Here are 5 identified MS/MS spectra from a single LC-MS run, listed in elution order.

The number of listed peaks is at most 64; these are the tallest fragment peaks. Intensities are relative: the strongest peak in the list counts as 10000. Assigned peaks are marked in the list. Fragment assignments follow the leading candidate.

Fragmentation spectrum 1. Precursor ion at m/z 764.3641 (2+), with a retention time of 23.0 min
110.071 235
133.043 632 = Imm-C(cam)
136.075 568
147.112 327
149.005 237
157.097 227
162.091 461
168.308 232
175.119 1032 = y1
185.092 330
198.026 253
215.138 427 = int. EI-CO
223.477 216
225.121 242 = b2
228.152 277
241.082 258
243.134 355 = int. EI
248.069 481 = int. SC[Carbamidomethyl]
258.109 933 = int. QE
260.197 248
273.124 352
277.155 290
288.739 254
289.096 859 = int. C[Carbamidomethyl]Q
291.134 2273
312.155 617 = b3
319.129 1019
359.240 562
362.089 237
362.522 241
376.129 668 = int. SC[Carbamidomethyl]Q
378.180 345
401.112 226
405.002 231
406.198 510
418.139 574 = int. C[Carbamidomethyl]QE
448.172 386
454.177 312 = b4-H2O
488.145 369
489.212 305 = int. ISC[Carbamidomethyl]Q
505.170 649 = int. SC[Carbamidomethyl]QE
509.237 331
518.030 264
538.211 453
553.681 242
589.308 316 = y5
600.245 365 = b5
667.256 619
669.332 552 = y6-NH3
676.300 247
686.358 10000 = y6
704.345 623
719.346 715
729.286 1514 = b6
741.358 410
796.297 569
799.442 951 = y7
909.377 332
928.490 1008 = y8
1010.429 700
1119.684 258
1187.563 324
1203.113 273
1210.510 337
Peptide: [Gln->pyro-Glu]-QISC[Carbamidomethyl]QEIPGQQTR [99%]
Elemental formula: C62H102N20O23S
Share of listed intensity explained: 56%
Bonds covered: 7 of 12
Neutral mass: 1526.714 Da

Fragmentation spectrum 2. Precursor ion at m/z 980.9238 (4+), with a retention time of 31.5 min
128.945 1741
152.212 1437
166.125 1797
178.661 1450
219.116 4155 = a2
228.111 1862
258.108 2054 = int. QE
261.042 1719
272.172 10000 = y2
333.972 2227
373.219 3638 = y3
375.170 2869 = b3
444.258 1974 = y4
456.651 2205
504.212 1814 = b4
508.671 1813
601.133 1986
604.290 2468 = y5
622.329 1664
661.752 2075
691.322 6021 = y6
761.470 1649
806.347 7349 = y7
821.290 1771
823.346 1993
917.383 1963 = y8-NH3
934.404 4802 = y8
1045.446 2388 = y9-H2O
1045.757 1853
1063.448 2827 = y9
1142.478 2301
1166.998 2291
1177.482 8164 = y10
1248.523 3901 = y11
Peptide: M[Oxidation]VQEQC[Carbamidomethyl]C[Carbamidomethyl]QNQLEELHC[Carbamidomethyl]ATGINLANEQDSC[Carbamidomethyl]ATPR [90%]
Elemental formula: C154H250N50O60S5
Share of listed intensity explained: 66%
Bonds covered: 12 of 32
Neutral mass: 3919.666 Da

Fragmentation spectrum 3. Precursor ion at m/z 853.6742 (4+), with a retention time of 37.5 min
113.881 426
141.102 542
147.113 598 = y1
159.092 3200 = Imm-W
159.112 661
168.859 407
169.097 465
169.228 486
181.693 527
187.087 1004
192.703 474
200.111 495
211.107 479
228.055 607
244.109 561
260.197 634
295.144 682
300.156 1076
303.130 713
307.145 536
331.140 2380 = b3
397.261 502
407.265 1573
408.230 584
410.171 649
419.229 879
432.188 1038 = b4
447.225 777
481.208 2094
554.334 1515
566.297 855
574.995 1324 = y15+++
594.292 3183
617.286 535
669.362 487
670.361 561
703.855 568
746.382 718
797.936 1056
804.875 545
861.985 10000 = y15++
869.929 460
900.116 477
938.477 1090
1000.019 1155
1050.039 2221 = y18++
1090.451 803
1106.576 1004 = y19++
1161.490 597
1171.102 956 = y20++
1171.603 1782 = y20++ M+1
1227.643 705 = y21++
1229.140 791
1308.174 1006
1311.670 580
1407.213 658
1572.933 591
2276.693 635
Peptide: SGWTPAPTC[Carbamidomethyl]IEITC[Carbamidomethyl]DPPRIPNGVYRPELSK [90%]
Elemental formula: C150H235N41O46S2
Share of listed intensity explained: 41%
Bonds covered: 8 of 29
Neutral mass: 3410.668 Da

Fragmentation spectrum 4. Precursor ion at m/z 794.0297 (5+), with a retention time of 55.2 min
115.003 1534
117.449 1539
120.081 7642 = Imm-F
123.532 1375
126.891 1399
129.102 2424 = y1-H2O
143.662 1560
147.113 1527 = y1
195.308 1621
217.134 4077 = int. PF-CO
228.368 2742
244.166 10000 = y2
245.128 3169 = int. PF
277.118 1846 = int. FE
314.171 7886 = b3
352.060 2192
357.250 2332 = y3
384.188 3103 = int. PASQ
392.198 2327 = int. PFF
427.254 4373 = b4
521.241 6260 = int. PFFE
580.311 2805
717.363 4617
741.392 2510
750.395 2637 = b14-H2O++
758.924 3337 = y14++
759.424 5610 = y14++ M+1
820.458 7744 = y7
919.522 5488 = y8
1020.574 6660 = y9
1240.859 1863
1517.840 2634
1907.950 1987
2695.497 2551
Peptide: VDVLIQYSKPEASSVPFFEITVPASQLTVSQFTLPK [90%]
Elemental formula: C185H289N41O55
Share of listed intensity explained: 73%
Bonds covered: 9 of 35
Neutral mass: 3965.112 Da

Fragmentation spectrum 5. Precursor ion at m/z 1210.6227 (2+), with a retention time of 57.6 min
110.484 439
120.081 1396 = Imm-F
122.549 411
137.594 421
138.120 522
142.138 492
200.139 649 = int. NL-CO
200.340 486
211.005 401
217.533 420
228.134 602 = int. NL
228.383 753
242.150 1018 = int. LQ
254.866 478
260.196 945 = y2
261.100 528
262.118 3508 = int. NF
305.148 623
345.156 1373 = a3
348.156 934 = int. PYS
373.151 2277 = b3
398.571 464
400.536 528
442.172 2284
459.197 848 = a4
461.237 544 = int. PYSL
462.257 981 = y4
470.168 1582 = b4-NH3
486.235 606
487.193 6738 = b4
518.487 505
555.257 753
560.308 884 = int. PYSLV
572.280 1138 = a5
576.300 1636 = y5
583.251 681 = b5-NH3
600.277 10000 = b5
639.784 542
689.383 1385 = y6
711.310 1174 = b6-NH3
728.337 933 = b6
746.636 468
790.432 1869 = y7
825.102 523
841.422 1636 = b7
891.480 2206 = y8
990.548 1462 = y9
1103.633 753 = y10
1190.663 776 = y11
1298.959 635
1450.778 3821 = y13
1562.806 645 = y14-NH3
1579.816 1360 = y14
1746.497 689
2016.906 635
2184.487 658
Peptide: [Gln->pyro-Glu]-QNFNLQLEPYSLVTTLNSDLK [99%]
Elemental formula: C109H170N26O36
Share of listed intensity explained: 79%
Bonds covered: 15 of 20
Neutral mass: 2419.231 Da

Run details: Proteins were proteolysed with trypsin. Instrument used: Q Exactive.